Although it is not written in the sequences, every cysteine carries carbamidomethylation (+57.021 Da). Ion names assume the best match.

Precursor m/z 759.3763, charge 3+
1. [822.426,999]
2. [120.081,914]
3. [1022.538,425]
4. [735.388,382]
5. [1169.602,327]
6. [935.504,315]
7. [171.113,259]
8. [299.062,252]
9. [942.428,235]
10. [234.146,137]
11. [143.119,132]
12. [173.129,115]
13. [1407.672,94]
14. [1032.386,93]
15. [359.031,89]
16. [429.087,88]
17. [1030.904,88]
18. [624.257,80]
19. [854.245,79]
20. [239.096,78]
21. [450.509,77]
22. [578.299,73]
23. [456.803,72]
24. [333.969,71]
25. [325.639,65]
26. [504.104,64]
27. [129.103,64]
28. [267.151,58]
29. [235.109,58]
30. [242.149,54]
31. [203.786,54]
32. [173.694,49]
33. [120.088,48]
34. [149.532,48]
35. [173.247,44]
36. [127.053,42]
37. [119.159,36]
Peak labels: 234.146: y2 | 735.388: y7 | 822.426: y8 | 935.504: y9 | 1022.538: y10 | 1169.602: y11 | 171.113: b2 | 242.149: b3 | 129.103: y1-H2O | 942.428: b10-NH3 | 143.119: a2 | 235.109: internal-FS | 120.081: imm(F)
Sequence: AVATEANNSTFFSISSSDLVSK selected as M+1
Confidence in the match: 90%
PTMs: none
Matched intensity: 70%
Bonds covered: 8 of 21
Source protein: Vacuolar protein sorting-associated protein 4B (VPS4B, O75351)
Residues: 186-207
Protein's organism: Homo sapiens
Observed mass: 2275.107 Da (M+1 peak)
Order not shown by the fragments: A1-V2, T4-F11, S16-V20, S21-K22

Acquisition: The sample was sourced from Homo sapiens. Proteins were digested with trypsin. Peptides were fragmented with HCD.